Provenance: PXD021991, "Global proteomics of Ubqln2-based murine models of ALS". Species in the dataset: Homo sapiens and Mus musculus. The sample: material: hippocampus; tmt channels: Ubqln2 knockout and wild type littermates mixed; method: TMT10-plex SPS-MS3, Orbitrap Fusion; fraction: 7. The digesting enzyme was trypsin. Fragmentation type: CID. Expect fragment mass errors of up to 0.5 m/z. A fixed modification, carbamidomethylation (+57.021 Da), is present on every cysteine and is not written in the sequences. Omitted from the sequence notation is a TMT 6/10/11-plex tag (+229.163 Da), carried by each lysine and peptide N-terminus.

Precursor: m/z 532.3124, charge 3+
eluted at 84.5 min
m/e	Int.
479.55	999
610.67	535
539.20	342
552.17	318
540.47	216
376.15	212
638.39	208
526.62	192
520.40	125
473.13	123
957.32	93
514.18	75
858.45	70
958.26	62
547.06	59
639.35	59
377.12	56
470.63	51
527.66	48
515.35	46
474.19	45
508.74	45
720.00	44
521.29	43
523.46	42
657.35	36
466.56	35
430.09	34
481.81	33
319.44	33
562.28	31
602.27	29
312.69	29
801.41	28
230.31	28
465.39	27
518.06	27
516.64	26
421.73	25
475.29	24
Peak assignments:
376.15 → y1
539.20 → y2
638.39 → y3
562.28 → y8++
801.41 → b6
858.45 → b7
957.32 → b8
479.55 → b8++
610.67 → b10++
526.62 → parent-H2O+++
377.12 → y1 iso1
639.35 → y3 iso1
958.26 → b8 iso1
Possible sequences:
* AGNESLGVVYK	85%
* GELSQNVVYK	15%
Another sequence also explains some of the peaks.
Elemental formula: C66[13C]8H121N15[15N]2O21; Precursor mass error: +1.4 ppm; Share of listed intensity explained: 63%; Protein match: RING finger protein 113A (Rnf113a2, Q9D7A3); Position in protein: 91-101; Order not shown by the fragments: A1-N3, E4-L6